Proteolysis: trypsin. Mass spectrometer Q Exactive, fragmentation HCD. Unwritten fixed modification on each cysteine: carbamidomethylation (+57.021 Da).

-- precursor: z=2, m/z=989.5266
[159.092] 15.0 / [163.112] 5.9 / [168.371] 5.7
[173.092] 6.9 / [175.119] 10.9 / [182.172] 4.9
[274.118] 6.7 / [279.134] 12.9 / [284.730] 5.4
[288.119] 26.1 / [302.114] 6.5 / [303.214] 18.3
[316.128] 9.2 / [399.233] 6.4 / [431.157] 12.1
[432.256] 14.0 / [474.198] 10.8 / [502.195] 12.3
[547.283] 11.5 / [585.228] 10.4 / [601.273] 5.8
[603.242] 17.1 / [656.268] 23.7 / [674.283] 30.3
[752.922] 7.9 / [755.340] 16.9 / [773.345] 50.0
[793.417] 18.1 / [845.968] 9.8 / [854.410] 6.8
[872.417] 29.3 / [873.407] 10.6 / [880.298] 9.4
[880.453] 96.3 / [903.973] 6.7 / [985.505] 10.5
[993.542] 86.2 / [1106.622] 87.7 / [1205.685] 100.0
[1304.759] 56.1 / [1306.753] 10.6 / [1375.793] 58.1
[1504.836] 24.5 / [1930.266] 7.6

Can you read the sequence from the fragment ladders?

Precursor m/z 989.5266 at 2+ works out to 1977.039 Da neutral mass.

The y-ion series, read from the C-terminus, with a start of 19.018 (water plus a proton):
y1 175.119: +156.101 = R
y2 303.214: +128.095 = K
y3 432.256: +129.042 = E
y4 547.283: +115.027 = D
y6 793.417: +246.134 = a gap that could be F + V
y7 880.453: +87.036 = S
y8 993.542: +113.089 = L/I
y9 1106.622: +113.080 = L/I
y10 1205.685: +99.063 = V
y11 1304.759: +99.074 = V
y12 1375.793: +71.034 = A
y13 1504.836: +129.043 = E
Step from the final y ion to the whole peptide (MH+): 473.21 = unidentified residues

b ions, from the N-terminus, starting at a proton (1.007):
b2 173.092: +172.085 = a gap that could be A + T
b3 288.119: +115.027 = D
b4 474.198: +186.079 = W
b5 603.242: +129.044 = E
b6 674.283: +71.041 = A
b7 773.345: +99.062 = V
b8 872.417: +99.072 = V
b9 985.505: +113.088 = L/I

That gives <gap 172.085>DWEAVVLLS<gap 246.134>DEKR; these steps do not settle the rest. Each L may be isoleucine.

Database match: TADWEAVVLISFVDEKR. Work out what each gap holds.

- TA: calculated 172.085, observed 172.085
- FV: calculated 246.137, observed 246.134
Peptide mass: 1977.021 Da (calculated).

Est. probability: 0.90
Peak annotations:
1205.685: y10
880.453: y7
1106.622: y9
993.542: y8
1375.793: y12
1304.759: y11
773.345: b7
674.283: b6
872.417: b8
288.119: b3
1504.836: y13
656.268: b6-H2O
303.214: y2
793.417: y6
603.242: b5
755.340: b7-H2O
159.092: Imm-W
432.256: y3
502.195: internal-ADWE
431.157: internal-DWE
547.283: y4
175.119: y1
474.198: b4
985.505: b9
585.228: b5-H2O
845.968: y14++
316.128: internal-WE
752.922: y13++
173.092: b2
854.410: b8-H2O
274.118: internal-DW-CO
302.114: internal-DW